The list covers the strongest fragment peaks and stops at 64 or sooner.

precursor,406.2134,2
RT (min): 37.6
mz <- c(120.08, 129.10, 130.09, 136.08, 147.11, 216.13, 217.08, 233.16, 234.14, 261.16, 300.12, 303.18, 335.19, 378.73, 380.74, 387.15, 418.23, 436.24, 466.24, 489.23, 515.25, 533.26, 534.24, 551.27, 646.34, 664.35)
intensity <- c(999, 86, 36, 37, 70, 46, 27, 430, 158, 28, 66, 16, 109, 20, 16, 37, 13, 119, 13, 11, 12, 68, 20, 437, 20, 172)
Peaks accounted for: 120.08 -> immonium F, 129.10 -> y1-H2O+, 130.09 -> y1-NH3+, 147.11 -> y1+, 216.13 -> y2-H2O+, 217.08 -> internal DT, 233.16 -> a2+, 234.14 -> y2+, 261.16 -> b2+, 335.19 -> y3+, 418.23 -> y4-H2O+, 436.24 -> y4+, 533.26 -> y5-H2O+, 534.24 -> y5-NH3+, 551.27 -> y5+, 646.34 -> y6-H2O+, 664.35 -> y6+
Shortlist:
1. FIDTTSK (confidence 99%)
Modified residues: none
Elemental formula: C36H58N8O13
Mass error: -0.1 ppm
Intensity explained: 93%
Bond coverage: 6 of 6
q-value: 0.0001
Observed mass: 810.412 Da
Residues the ladder does not order: none

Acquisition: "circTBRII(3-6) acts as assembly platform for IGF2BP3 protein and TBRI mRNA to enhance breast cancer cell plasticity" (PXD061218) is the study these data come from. Biological source: Homo sapiens. The sample: strain: MDA-MB-231; material: cell lysate; extract: RNA pull-down with biotinylated antisense probe, on-bead tryptic digest. The protease here was trypsin. Mass spectrometer: Orbitrap Exploris 480. Fragmentation method: HCD.